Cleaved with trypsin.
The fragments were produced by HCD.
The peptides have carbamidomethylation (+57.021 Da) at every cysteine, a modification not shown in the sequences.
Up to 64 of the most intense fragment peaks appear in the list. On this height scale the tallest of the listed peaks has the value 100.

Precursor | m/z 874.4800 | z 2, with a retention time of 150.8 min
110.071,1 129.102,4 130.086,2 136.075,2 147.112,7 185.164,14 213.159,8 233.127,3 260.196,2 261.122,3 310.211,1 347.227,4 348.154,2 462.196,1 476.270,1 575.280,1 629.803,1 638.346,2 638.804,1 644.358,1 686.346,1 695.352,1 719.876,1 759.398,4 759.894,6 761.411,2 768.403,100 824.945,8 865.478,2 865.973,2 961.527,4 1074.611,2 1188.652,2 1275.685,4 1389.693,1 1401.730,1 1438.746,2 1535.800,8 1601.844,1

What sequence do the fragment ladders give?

Precursor record: m/z 874.4800 | charge 2+ | neutral mass 1746.945 Da.

y series | from C-terminus | start H2O + H+ (19.018):
y1 147.112: +128.094 = K
y2 260.196: +113.084 = L/I
y3 347.227: +87.031 = S
y4 476.270: +129.043 = E
y6 761.411: +285.141 = perhaps E + R, or V + W (order unknown)
y8 961.527: +200.116 = perhaps L/I + S, or T + V (order unknown)
y9 1074.611: +113.084 = L/I
y10 1188.652: +114.041 = N
y11 1275.685: +87.033 = S
y12 1438.746: +163.061 = Y
y13 1535.800: +97.054 = P
Remainder from the last y ion to MH+: 212.15 = perhaps L/I + V (order unknown)

The b ions, taken from the N-terminus, build up from a proton (1.007):
b2 213.159: +212.152 = perhaps L/I + V (order unknown)
b3 310.211: +97.052 = P
b? 1401.730: +1091.519 = an unread stretch
b? 1601.844: +200.114 = perhaps L/I + S, or T + V (order unknown)
From the last b ion up to MH+ less water: 128.10 = K

Partial sequence: [212.152 Da]PYSNL[200.116 Da][285.141 Da]ESLK. I and L are not distinguished.

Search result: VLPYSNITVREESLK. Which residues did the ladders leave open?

VL weighs 212.152, for the gap of 212.152.
TV weighs 200.116, for the gap of 200.116.
RE weighs 285.144, for the gap of 285.141.
The peptide's calculated mass is 1746.952 Da.

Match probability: 99%
Explained peaks: y13^2+ at 768.403 | a2 at 185.164 | y13 at 1535.800 | b2 at 213.159 | y14^2+ at 824.945 | y1 at 147.112 | y13-NH3^2+ at 759.894 | y8 at 961.527 | y13-H2O^2+ at 759.398 | y3 at 347.227 | y11 at 1275.685 | y1-H2O at 129.102 | int(PY-CO) at 233.127 | int(PY) at 261.122 | y2 at 260.196 | p-NH3^2+ at 865.973 | y1-NH3 at 130.086 | y10 at 1188.652 | p-H2O^2+ at 865.478 | int(PYS) at 348.154 | y6 at 761.411 | y11^2+ at 638.346 | Y immonium at 136.075 | y9 at 1074.611 | y12 at 1438.746 | b3 at 310.211 | y4 at 476.270 | int(PYSN) at 462.196 | b14 at 1601.844 | b12 at 1401.730 | int(PYSNI) at 575.280 | y12^2+ at 719.876